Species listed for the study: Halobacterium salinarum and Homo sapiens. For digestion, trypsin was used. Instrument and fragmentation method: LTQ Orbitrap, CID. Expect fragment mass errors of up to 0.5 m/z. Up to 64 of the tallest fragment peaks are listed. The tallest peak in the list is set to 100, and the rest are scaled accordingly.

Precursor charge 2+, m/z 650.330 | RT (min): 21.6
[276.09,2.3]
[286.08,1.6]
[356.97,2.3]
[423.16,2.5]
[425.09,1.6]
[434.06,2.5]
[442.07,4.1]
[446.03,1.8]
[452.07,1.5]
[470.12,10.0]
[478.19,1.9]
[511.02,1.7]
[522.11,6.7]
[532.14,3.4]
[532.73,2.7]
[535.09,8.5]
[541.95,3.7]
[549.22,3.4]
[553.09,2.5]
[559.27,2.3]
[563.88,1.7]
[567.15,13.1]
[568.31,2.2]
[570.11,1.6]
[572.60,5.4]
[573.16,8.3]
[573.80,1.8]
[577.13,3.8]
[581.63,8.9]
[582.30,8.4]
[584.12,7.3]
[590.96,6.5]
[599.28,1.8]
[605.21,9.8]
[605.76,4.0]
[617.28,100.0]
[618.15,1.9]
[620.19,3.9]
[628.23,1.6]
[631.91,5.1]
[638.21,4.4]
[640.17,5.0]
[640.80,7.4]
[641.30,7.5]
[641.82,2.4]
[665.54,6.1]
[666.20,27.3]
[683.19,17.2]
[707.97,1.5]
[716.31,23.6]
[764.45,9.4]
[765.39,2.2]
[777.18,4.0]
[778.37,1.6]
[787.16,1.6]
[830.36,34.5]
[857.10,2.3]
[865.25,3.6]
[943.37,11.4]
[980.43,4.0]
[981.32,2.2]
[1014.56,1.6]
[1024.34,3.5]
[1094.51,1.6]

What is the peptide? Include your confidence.
1. LGDALNVPDETR | very high, 99%

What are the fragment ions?
276.09 y2, 617.28 y5, 716.31 y6, 830.36 y7, 943.37 y8, 356.97 b4, 470.12 b5, 584.12 b6, 683.19 b7, 1024.34 b10, 567.15 b6-NH3, 666.20 b7-NH3, 442.07 a5, 641.30 prec-H2O++, 568.31 b6-NH3 13C, 618.15 y5 13C

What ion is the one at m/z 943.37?
For m/z 943.37, the assignment is y8: the last 8 residues (LNVPDETR), charge 1+.

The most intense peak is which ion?
The identity of the m/z 617.28 peak is y5: the last 5 residues (PDETR), charge 1+.

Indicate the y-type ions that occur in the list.
y2, y5, y6, y7 and y8.

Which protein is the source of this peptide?
Chemotaxis protein CheA (cheA, B0R4J9, Halobacterium salinarum), residues 593 to 604.